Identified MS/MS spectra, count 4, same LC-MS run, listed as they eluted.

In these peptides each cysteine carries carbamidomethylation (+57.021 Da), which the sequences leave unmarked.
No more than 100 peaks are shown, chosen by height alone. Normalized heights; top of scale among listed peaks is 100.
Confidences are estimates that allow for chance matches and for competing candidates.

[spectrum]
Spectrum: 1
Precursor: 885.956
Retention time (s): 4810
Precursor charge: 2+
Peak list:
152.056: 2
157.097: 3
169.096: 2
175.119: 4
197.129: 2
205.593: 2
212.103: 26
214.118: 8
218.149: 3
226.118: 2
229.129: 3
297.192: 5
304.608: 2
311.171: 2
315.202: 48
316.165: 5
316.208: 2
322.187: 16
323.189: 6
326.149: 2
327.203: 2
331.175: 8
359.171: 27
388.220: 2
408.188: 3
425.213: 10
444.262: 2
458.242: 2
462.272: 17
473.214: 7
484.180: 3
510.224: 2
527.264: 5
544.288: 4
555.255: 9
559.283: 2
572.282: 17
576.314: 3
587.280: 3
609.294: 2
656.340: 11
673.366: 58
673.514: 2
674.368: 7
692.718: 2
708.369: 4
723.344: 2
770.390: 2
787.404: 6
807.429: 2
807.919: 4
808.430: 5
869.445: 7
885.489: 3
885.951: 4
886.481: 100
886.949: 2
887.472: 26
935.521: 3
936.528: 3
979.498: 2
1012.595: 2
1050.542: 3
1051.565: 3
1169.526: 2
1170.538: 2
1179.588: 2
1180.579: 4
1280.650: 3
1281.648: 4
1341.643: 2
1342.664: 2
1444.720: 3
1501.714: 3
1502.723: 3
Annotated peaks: 322.187: y2, 323.189: y2 isotope, 808.430: y7 isotope, 175.119: y1, 1281.648: y11 isotope, 708.369: y6, 1280.650: y11, 157.097: b2, 935.521: y8, 1050.542: y9, 936.528: y8 isotope, 609.294: y5, 1179.588: y10, 327.203: b4, 807.429: y7
Sequence: GVLGYTEDKVVATDFR as its M+1 isotope
Match confidence: very likely, 90%
Elemental formula: C79H124N20O26; Bond coverage: 11 of 15; Observed mass: 1769.897 Da (M+1 peak); Stretches of unproven order: G1-V2, L3-G4, A12-D14

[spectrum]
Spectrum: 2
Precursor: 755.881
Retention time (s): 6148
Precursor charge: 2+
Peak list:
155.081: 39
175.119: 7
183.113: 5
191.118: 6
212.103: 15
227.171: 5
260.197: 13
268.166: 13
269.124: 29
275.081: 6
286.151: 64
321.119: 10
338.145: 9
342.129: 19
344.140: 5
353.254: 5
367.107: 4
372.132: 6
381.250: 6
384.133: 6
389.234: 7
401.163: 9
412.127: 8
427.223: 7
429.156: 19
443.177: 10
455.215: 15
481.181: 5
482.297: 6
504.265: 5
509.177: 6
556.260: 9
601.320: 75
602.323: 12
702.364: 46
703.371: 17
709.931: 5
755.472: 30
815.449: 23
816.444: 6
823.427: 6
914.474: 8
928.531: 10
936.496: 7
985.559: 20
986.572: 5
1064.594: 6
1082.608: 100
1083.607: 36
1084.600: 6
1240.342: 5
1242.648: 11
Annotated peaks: 1082.608: y10, 601.320: y5, 702.364: y6, 155.081: b2, 1083.607: y10 isotope, 269.124: b3, 815.449: y7, 985.559: y9, 342.129: int. PDE, 429.156: b4, 703.371: y6 isotope, 455.215: int. PDEI, 212.103: int. PN, 268.166: int. PGL, 260.197: y2, 602.323: y5 isotope, 1242.648: y11, 928.531: y8, 443.177: int. TPDE, 401.163: a4, 412.127: b4-NH3, 389.234: y3, 1064.594: y10-H2O, 381.250: int. PGLI, 372.132: int. PNC, 482.297: int. PGLIT, 509.177: b5-NH3, 275.081: int. NC, 504.265: y4
Sequence: GPNCPGLITPDEIK
Match confidence: near certain, 99%
Elemental formula: C65H107N17O22S; Bond coverage: 11 of 13; Observed mass: 1509.747 Da; Stretches of unproven order: G1-P2, I13-K14

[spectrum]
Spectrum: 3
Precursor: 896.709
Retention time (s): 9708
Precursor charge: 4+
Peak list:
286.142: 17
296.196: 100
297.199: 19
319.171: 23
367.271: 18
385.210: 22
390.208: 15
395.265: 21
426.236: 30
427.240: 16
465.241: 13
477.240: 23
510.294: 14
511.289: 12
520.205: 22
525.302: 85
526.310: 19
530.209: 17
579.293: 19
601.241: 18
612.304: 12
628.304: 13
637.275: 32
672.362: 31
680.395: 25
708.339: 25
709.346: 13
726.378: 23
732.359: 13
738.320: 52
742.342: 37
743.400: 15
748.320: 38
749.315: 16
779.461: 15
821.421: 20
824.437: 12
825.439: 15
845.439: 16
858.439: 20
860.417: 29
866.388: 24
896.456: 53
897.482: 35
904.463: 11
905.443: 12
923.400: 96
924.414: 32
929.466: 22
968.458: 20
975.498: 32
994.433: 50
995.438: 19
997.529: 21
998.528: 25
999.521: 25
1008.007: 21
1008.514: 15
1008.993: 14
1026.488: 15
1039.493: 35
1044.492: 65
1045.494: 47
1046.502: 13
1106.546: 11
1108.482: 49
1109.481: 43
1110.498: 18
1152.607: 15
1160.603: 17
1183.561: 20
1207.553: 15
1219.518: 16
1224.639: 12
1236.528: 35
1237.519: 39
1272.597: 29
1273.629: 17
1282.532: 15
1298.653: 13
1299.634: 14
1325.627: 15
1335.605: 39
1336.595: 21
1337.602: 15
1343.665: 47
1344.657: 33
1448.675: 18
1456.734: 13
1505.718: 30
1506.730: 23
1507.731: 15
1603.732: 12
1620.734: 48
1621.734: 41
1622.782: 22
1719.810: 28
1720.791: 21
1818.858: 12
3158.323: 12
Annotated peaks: 296.196: int. PVV, 923.400: y9, 525.302: b5, 1044.492: b10, 738.320: y7, 994.433: y10, 1108.482: y11, 1620.734: y16, 1343.665: b13, 1045.494: b10 isotope, 1109.481: y11 isotope, 1621.734: y16 isotope, 1335.605: y13, 1236.528: y12, 1344.657: b13 isotope, 637.275: y6, 672.362: b6, 426.236: b4, 1505.718: y15, 1272.597: b12, 860.417: y17 2+, 1719.810: y17, 866.388: y8, 319.171: y3, 477.240: y5, 1506.730: y15 isotope, 726.378: b7-NH3, 385.210: int. VN(deam)GI, 929.466: b9, 395.265: int. ALLP, 1008.007: y20 2+, 858.439: b8, 526.310: b5 isotope, 995.438: y10 isotope, 297.199: int. PVV isotope, 1448.675: y14, 286.142: int. N(deam)GI, 1219.518: y12-NH3, 427.240: b4 isotope, 390.208: y4, 1325.627: b13-H2O, 1507.731: y15 2nd isotope, 1008.514: y20 2+ isotope, 743.400: b7, 1026.488: b10-H2O, 510.294: int. PVVVN(deam), 1046.502: b10 2nd isotope, 1456.734: b14, 1603.732: y16-NH3, 1818.858: y18
Sequence: SPQIVFADADLDALLPVVVN(deam)GIVQNAGQTCSAGSR
Match confidence: very likely, 90%
Elemental formula: C154H251N43O53S; Bond coverage: 27 of 34; Observed mass: 3582.807 Da; Stretches of unproven order: S1-I4, L11-D12, P16-V17, G33-R35

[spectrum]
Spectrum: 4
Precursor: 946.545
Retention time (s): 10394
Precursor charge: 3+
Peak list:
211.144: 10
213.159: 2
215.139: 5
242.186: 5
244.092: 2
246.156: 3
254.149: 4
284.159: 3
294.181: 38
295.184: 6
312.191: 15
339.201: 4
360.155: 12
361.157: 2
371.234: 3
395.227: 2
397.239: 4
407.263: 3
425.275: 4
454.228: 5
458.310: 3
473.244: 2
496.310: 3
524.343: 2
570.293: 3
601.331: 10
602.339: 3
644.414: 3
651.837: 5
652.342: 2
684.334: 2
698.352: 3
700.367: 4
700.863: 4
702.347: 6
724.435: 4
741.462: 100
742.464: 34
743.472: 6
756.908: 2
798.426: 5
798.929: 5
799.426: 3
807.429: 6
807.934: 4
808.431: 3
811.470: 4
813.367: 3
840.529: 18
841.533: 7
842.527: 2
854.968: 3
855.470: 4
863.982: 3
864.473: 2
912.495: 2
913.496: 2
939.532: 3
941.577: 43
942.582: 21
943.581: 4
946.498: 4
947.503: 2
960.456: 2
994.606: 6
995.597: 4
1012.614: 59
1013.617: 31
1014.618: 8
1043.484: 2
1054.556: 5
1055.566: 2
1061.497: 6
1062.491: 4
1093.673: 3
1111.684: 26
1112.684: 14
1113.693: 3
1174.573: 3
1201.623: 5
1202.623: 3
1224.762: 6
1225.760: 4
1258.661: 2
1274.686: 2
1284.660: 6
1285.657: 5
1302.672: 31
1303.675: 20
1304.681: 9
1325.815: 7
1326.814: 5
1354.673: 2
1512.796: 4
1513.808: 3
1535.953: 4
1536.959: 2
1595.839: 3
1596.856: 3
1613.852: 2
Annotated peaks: 741.462: y7, 1012.614: y10, 941.577: y9, 294.181: int. TPI-H2O, 742.464: y7 isotope, 1302.672: b11, 1013.617: y10 isotope, 1111.684: y11, 942.582: y9 isotope, 1303.675: b11 isotope, 840.529: y8, 312.191: int. TPI, 1112.684: y11 isotope, 360.155: int. PFD, 601.331: b5, 211.144: int. LP, 1304.681: b11 2nd isotope, 1014.618: y10 2nd isotope, 1325.815: y13, 841.533: y8 isotope, 743.472: y7 2nd isotope, 1224.762: y12, 1284.660: b11-H2O, 702.347: int. PIQDFT, 295.184: int. TPI-H2O isotope, 807.429: b14 2+, 994.606: y10-H2O, 215.139: int. IT, 1285.657: b11-H2O isotope, 798.929: b14-H2O 2+ isotope, 242.186: b2, 651.837: b11 2+, 454.228: int. DPIQ, 1054.556: b9, 798.426: b14-H2O 2+, 1326.814: y13 isotope, 1201.623: b10, 425.275: int. PITL, 700.367: b12 2+, 724.435: y7-NH3, 339.201: int. PIQ, 1225.760: y12 isotope, 943.581: y9 2nd isotope, 700.863: b12 2+ isotope, 855.470: b15-H2O 2+ isotope, 1535.953: y15, 811.470: b7, 1512.796: b13, 807.934: b14 2+ isotope, 698.352: int. PFDPIQ, 284.159: int. VPS, 1113.693: y11 2nd isotope, 1202.623: b10 isotope, 1595.839: b14-H2O, 371.234: y7 2+, 496.310: int. PSVLV, 1093.673: y11-H2O, 458.310: y4, 854.968: b15-H2O 2+, 602.339: b5 isotope, 570.293: int. PFDPI, 1513.808: b13 isotope, 799.426: b14-H2O 2+ 2nd isotope, 939.532: b8, 808.431: b14 2+ 2nd isotope, 644.414: y6, 863.982: b15 2+, 246.156: y2, 1613.852: b14, 756.908: b13 2+, 1536.959: y15 isotope, 213.159: int. LV, 524.343: int. PITLV, 1055.566: b9 isotope, 244.092: int. QD, 652.342: b11 2+ isotope, 361.157: int. PFD isotope
Sequence: KLPFDPIQDFTPITLVATVPSVLVAR
Match confidence: near certain, 99%
Elemental formula: C134H217N31O36; Bond coverage: 18 of 25; Observed mass: 2836.613 Da; Stretches of unproven order: K1-L2, P3-D5, P6-I7, S21-V22, L23-V24, A25-R26

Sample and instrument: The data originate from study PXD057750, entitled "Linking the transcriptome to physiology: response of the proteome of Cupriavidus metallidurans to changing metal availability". Sample from Cupriavidus metallidurans CH34. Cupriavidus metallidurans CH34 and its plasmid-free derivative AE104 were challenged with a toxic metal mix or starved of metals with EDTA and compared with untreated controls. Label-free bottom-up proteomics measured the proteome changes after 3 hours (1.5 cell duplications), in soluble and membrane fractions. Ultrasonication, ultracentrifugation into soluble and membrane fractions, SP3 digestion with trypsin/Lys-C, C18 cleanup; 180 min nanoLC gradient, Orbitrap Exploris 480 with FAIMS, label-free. Sample details: medium: Tris-buffered mineral salt medium with sodium gluconate. Cleavage enzyme: trypsin. The instrument was Orbitrap Exploris 480, and the fragmentation method was HCD.